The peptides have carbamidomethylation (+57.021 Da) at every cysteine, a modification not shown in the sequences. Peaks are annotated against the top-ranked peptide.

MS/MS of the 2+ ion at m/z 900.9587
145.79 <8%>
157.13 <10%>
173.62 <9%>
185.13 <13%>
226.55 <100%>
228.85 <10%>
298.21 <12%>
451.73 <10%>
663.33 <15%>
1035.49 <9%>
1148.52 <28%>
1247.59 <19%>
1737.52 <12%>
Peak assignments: a2 (157.13), b2 (185.13), b3 (298.21), y7 (663.33), y12 (1148.52), y13 (1247.59)
Ranked matches:
  ALLANAVNGDAQSGPSTSK	high, 90%
Precursor error: +0.8 ppm | Protein match: Actin-like ATPase domain-containing protein (FOMPIDRAFT_1036486, S8FRN3) | Precursor neutral mass: 1799.903 Da | Order not shown by the fragments: A1-L2, A4-A6, N8-Q12, S13-K19

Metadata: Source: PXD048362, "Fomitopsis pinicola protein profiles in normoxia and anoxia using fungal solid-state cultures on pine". This sample is of Fomitopsis pinicola origin. Protease for the digest: trypsin. Recorded on Orbitrap Exploris 480.